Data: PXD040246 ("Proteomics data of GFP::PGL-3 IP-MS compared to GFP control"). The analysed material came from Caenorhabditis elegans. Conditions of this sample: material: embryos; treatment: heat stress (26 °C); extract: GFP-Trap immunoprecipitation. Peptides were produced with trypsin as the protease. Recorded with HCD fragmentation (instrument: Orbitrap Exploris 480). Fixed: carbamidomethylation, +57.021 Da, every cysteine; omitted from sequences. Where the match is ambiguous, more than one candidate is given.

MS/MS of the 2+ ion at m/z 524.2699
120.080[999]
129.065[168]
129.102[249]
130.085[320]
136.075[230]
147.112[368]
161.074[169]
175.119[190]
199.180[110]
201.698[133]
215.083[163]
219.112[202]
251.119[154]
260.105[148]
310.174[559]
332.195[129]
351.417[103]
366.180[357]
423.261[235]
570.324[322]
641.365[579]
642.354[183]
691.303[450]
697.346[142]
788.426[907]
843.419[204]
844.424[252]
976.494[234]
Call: AGMFAFIYK
Assignment confidence: very strong, 99%
Lower-ranked matches: none
Molecular formula: C52H74N10O11S
Calculated mass: 1046.5259 Da
Mass error: -0.6 ppm
Intensity explained: 73%
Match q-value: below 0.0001
Taxon: Caenorhabditis elegans
Peak assignments:
120.080[999] <imm F>
129.065[168] <b2+>
129.102[249] <y1-H2O+>
130.085[320] <y1-NH3+>
136.075[230] <imm Y>
147.112[368] <y1+>
161.074[169] <?>
175.119[190] <?>
199.180[110] <?>
201.698[133] <?>
215.083[163] <?>
219.112[202] <internal-FA>
251.119[154] <?>
260.105[148] <b3+>
310.174[559] <y2+>
332.195[129] <internal-AFI>
351.417[103] <?>
366.180[357] <internal-FAF>
423.261[235] <y3+>
570.324[322] <y4+>
641.365[579] <y5+>
642.354[183] <?>
691.303[450] <?>
697.346[142] <?>
788.426[907] <y6+>
843.419[204] <?>
844.424[252] <?>
976.494[234] <y8+>